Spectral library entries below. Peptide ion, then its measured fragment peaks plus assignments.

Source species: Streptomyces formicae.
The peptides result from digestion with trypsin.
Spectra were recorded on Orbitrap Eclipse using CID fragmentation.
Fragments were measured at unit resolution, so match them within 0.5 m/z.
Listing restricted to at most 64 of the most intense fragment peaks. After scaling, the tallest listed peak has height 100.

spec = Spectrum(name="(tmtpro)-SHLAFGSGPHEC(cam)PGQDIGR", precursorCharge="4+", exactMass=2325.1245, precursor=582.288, Mz=[529.3,807.4,842.9,807.9,843.5,932.5,734.0,357.2,321.7,547.1,232.1,573.3,265.2,742.4,1003.6,661.3,345.2,475.7,1008.6,1006.6,251.1,430.8,661.7,1007.5,1005.6,322.2,357.7,416.9,705.3,1009.5,564.2,902.4,648.3,455.8,392.2,792.9,1004.6,555.9,307.7,834.3,794.9,519.6,573.9,560.3,793.4,561.2,528.3,371.7,689.5,530.4,547.7,722.9,899.5,817.5,899.9,743.3,459.3,725.4,432.6,511.3,623.1,795.5,792.4,934.5], intensity=[100,95,79,79,72,69,65,64,45,33,31,29,25,24,20,17,16,16,15,13,13,13,12,12,11,11,11,10,10,10,10,9,9,9,9,9,9,8,8,8,8,8,7,7,7,6,6,6,6,6,6,6,6,6,6,5,5,5,5,5,5,5,5,5], ann=["b2","y15²⁺","y16²⁺","","","","y14²⁺","b4²⁺","b3²⁺","","y2","","b2²⁺","y7","","","y3","","","","","b5²⁺","y12²⁺ or b16³⁺","","","","","","y13²⁺","","","y8","b10²⁺","","b1","b12²⁺","","","","","","","","","","","","y7²⁺","","b2 M+1","","","","","","y7 M+1","b6²⁺","","","b2-H2O","","","",""])
Match probability: 0.99

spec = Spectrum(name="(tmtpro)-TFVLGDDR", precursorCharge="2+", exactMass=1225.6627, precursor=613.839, Mz=[937.6,290.1,578.8,587.4,1071.6,1052.6,1070.6,1066.6,604.9,765.4,602.1,451.3,652.4,938.5,686.3,1069.6,553.3,840.5,1068.5,583.3,1067.5,821.4,175.1,1072.6,406.3,595.6,638.4,599.0,669.5,592.9,605.3,822.5,591.8,323.2,650.9,680.4,561.3,596.4,571.2,564.4,606.7,645.7,273.1,580.1,601.6,589.3,538.5,291.1,997.5,797.3,694.9,547.3,508.4,579.6,505.9,555.7,684.4,698.5,645.2,841.0,434.3,574.8,575.2,387.2], intensity=[100,47,28,25,17,14,12,10,8,8,8,7,6,6,6,5,5,4,4,3,3,3,3,3,3,3,3,3,3,3,3,2,2,2,2,2,2,2,2,2,2,2,2,2,2,2,2,2,2,2,2,2,2,2,2,2,2,2,1,1,1,1,1,1], ann=["b6","y2","","","","b7","","","parent-H2O²⁺","b4","","","b3","b6 M+1","","","b2","","","","","y7","y1","","b1","","","","","","","b5","","","","","","","","","","","y2-NH3","","","","","","","","","","","","","","","","","","","","",""])
Match probability: 0.99

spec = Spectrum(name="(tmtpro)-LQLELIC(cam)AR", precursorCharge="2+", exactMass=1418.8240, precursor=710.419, Mz=[1262.8,1264.7,1265.7,1259.7,1263.8,1002.6,788.5,632.4,1014.7,418.3,1260.7,901.6,1261.8,874.5,546.4,664.9,1190.7,675.5,659.4,1258.7,701.9,761.4,1174.7,701.4,1115.6,1245.7,390.3,1003.5,1266.7,389.2,661.3,406.2,451.3,597.4,519.3,633.3,984.6,305.2,665.5,689.5,1187.7,985.6,1293.7,1288.7,1015.8,1292.7,682.4,1247.7,1290.7,1154.7,1188.6,230.2,1291.7,902.6,789.4,394.7,692.3,674.9,684.3,579.8,502.2,1191.7,692.8,873.7], intensity=[100,95,77,75,65,64,47,38,36,36,33,32,27,27,24,23,22,19,18,18,17,17,13,12,11,11,11,11,10,10,10,8,8,7,6,6,6,6,6,5,5,5,5,5,4,4,4,4,4,4,4,4,4,3,3,3,3,3,3,3,3,3,3,3], ann=["","","","","","y8","b4","y5","b6","b1","","b5","","y7","b2","","","","b3","","","y6","b7","parent-H2O²⁺","","b8","a1","y8 M+1","","y3-NH3","","y3","","","y4","y5 M+1","y8-H2O","","","","","","","","b6 M+1","","","","","","","","","b5 M+1","b4 M+1","","","","","","","","","a5"])
Match probability: 0.99

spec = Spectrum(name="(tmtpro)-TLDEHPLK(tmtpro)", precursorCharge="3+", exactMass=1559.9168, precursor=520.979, Mz=[661.5,464.3,634.4,450.7,451.3,331.2,763.4,455.3,900.5,464.8,662.5,635.4,267.1,436.7,704.0,564.5,702.9,703.4,700.9,515.1,605.3,249.0,331.8,437.2,883.5,764.4,604.4,555.8,701.5,436.2,901.6,702.4,499.2,399.7,455.8,884.5,701.9,885.5,660.5,452.3,882.4,541.8,880.4,700.3,633.5,503.8,268.1,221.1,441.7,556.4,250.1,565.4,183.1,460.7,512.3,400.3,872.5,390.8,463.7,499.8,505.2,454.8,465.3,886.5], intensity=[100,89,88,60,42,42,33,27,23,22,22,17,15,14,14,13,11,11,11,10,9,9,9,9,8,8,8,8,8,7,7,6,6,6,6,5,5,5,4,4,4,4,4,3,3,3,3,3,3,3,2,2,2,2,2,2,2,2,2,2,2,2,2,2], ann=["y3","y5²⁺","b3","b5²⁺","y1","y3²⁺","b4","y5-H2O²⁺","b5","","y3 M+1","b3 M+1","y4³⁺","","","y2","","","","parent-H2O³⁺","","","","","","b4 M+1","","b7²⁺","","","b5 M+1","","b6²⁺","y4²⁺","","","","","","y1 M+1","b5-H2O","","","","","","","","","","","y2 M+1","","","","","","","","","","","",""])
Match probability: 0.85
Competing matches: (tmtpro)-TLDEHPIK(tmtpro), 0.10